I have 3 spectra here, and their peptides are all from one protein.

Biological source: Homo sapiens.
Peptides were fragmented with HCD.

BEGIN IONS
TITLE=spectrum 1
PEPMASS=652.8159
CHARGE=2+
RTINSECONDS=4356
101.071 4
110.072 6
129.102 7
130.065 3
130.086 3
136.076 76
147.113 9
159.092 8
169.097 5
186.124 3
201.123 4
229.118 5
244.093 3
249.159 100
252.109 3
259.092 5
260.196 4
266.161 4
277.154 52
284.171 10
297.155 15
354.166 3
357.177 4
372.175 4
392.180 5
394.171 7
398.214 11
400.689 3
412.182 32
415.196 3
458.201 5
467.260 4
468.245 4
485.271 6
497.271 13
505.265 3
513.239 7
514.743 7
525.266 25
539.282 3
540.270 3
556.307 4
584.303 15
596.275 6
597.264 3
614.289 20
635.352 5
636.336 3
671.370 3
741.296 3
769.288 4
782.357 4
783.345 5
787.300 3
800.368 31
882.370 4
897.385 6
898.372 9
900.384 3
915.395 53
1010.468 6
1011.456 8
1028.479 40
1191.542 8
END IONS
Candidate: LYIDWTDNHK
Est. probability: 0.99
Ions assigned: {"imm. H": 110.072, "y1-H2O": 129.102, "y1-NH3": 130.086, "imm. Y": 136.076, "y1": 147.113, "imm. W": 159.092, "int ID-CO": 201.123, "int ID": 229.118, "a2": 249.159, "int NH": 252.109, "y2-H2O": 266.161, "b2": 277.154, "y2": 284.171, "int YID": 392.180, "y3": 398.214, "y6²⁺": 400.689, "int IDW": 415.196, "y7²⁺": 458.201, "b4": 505.265, "y4": 513.239, "y8²⁺": 514.743, "y9²⁺": 596.275, "y5-NH3": 597.264, "y5": 614.289, "y6-H2O": 782.357, "y6-NH3": 783.345, "y6": 800.368, "y7-H2O": 897.385, "y7-NH3": 898.372, "y7": 915.395, "y8-H2O": 1010.468, "y8-NH3": 1011.456, "y8": 1028.479, "y9": 1191.542}

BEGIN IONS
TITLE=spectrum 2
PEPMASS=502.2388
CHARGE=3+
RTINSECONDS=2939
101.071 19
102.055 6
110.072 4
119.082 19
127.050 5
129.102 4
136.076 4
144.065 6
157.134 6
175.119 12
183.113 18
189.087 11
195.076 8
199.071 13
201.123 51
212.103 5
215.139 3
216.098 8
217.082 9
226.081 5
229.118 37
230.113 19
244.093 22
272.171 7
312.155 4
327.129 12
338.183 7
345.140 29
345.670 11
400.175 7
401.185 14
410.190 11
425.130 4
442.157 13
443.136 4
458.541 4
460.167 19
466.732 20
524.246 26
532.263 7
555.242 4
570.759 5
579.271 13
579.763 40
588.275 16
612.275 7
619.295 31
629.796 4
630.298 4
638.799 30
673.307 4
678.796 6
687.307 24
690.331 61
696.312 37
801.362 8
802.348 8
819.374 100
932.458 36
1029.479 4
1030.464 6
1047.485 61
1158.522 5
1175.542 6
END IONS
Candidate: IDTQDIEASHYRG
Est. probability: 0.99
Ions assigned: {"imm. Q": 101.071, "imm. E": 102.055, "imm. H": 110.072, "imm. Y": 136.076, "int DT-CO": 189.087, "int DT-H2O": 199.071, "a2": 201.123, "int TQ-H2O": 212.103, "int QD-CO": 216.098, "int DT": 217.082, "b2": 229.118, "int TQ": 230.113, "int QD": 244.093, "b3-H2O": 312.155, "int DTQ-H2O": 327.129, "int DTQ": 345.140, "y6²⁺": 345.670, "y7-H2O²⁺": 401.185, "y7²⁺": 410.190, "int DTQD": 460.167, "y8²⁺": 466.732, "y9²⁺": 524.246, "y4": 532.263, "b5-H2O": 555.242, "y10-H2O²⁺": 579.271, "y10-NH3²⁺": 579.763, "y10²⁺": 588.275, "y5": 619.295, "y11-H2O²⁺": 629.796, "y11-H2O²⁺+i": 630.298, "y11²⁺": 638.799, "y6-NH3": 673.307, "y12-H2O²⁺": 687.307, "y6": 690.331, "y12²⁺": 696.312, "y7-H2O": 801.362, "y7-NH3": 802.348, "y7": 819.374, "y8": 932.458, "y9-H2O": 1029.479, "y9-NH3": 1030.464, "y9": 1047.485, "y10-NH3": 1158.522, "y10": 1175.542}

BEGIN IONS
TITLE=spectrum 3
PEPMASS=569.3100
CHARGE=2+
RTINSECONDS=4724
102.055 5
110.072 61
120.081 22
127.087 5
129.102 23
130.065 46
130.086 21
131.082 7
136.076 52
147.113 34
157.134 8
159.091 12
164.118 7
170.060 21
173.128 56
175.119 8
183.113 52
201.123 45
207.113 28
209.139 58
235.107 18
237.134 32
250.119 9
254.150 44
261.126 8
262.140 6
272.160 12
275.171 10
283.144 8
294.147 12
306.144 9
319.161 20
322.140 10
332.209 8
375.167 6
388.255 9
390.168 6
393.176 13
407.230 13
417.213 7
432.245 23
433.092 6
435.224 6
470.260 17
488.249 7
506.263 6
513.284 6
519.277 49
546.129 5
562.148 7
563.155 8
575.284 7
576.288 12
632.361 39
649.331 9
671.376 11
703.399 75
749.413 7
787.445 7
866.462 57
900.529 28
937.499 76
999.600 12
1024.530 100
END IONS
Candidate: ISAYALSLGDK
Est. probability: 0.99
Ions assigned: {"y1-H2O": 129.102, "y1-NH3": 130.086, "imm. Y": 136.076, "y1": 147.113, "a2": 173.128, "b2-H2O": 183.113, "b2": 201.123, "int AY-CO": 207.113, "int AY": 235.107, "b3-H2O": 254.150, "y2": 262.140, "b3": 272.160, "int AYA": 306.144, "y3": 319.161, "int SAY": 322.140, "int SAYA": 393.176, "a4": 407.230, "b4-H2O": 417.213, "y4": 432.245, "b4": 435.224, "b5-H2O": 488.249, "b5": 506.263, "y5": 519.277, "y6": 632.361, "y7": 703.399, "y8": 866.462, "y9": 937.499, "y10": 1024.530}
Looks chimeric with: HVLAAWALGAK [z=2] - b2 237.134, y3 275.171, y4 388.255, b7 749.413, y8 787.445, y9 900.529, y10 999.600

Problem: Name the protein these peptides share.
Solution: Complement C5 (C5, P01031).